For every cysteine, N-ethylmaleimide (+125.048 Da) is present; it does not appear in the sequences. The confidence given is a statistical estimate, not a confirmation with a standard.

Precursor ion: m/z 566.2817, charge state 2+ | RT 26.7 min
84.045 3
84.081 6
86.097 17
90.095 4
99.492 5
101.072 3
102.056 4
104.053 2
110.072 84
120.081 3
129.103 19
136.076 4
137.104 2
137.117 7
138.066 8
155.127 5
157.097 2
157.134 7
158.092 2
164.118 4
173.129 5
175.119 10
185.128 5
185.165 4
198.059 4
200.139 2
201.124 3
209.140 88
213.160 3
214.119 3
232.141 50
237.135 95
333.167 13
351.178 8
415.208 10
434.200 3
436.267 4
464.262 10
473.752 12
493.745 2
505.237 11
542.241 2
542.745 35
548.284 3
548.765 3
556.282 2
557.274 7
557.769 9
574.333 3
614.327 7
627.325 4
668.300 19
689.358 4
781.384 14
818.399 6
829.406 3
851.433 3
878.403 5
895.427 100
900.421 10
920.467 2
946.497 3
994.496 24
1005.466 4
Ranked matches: {"HVNLYASDGR": "almost certain, 99%"}
Mods: none; Calculated mass: 1130.5469 Da; Mass error: +1.7 ppm; Share of listed intensity explained: 73%; Backbone bonds with an ion: 8 of 9; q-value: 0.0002; Measured neutral mass: 1130.549 Da; Stretches of unproven order: S7-D8
Explained peaks:
895.427	y8
237.135	b2
209.140	a2
110.072	imm(H)
232.141	y2
994.496	y9
668.300	y6
86.097	imm(L/I)
781.384	y7
333.167	b3-H2O
505.237	y5
175.119	y1
900.421	b8
464.262	b4
557.769	prec-NH3^2
351.178	b3
557.274	prec-H2O^2
878.403	y8-NH3
136.076	imm(Y)
627.325	b5
436.267	a4
434.200	y4
214.119	internal VN
158.092	y1-NH3

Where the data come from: Origin (species): Drosophila melanogaster. Sample details: strain: S2R+; material: cells; silac mix: Hakai knockdown (heavy) vs lacZ control knockdown (light), forward. Protease for the digest: trypsin. Mass spectrometer Q Exactive Plus, fragmentation HCD.